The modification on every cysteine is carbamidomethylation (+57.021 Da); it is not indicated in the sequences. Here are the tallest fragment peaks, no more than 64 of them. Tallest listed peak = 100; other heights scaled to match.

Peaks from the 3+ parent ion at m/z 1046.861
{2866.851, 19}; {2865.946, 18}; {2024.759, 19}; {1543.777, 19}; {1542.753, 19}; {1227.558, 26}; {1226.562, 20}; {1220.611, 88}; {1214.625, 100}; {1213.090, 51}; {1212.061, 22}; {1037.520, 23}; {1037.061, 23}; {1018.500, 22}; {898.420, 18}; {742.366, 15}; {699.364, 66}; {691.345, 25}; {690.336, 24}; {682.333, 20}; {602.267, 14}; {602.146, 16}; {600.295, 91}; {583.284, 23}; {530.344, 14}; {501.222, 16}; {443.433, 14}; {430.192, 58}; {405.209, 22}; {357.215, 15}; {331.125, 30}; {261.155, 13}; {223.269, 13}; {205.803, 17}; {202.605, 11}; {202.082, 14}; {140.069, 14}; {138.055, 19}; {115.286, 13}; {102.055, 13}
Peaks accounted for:
* 261.155 = y2 +NK
* 405.209 = y4 +SG
* 690.336 = y7 +GDI
* 1018.500 = y10 +NTL
* 1214.625 = y12 +PV
* 1542.753 = y15 +AQE
* 1220.611 = y24++
* 202.082 = b2 +SN
* 331.125 = b3 +E
* 430.192 = b4 +V
* 600.295 = b6 +VA
* 699.364 = b7 +V
* 682.333 = b7-NH3
* 102.055 = Imm-E
Peptide: SNEVVAVPTN(deam)GTVNNVAQEPVNTLGDISGNK
Estimated confidence: about even, 60%
Alternatives: SNEVVAVPTNGTVN(deam)NVAQEPVNTLGDISGNK, less likely, 10%; SNEVVAVPTNGTVNN(deam)VAQEPVNTLGDISGNK, less likely, 10%; SNEVVAVPTNGTVNNVAQ(deam)EPVNTLGDISGNK, less likely, 5%
Protein match: Protein PRRC2C (PRRC2C, Q9Y520)
Species: Homo sapiens
Measured neutral mass: 3137.561 Da

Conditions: Organism of origin: Homo sapiens. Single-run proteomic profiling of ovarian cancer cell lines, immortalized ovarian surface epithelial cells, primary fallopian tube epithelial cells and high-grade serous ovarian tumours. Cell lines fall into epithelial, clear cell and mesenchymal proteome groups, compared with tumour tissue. Sample details: material: cell line; strain: OVCA433. Proteins were digested with trypsin. Fragmented by HCD.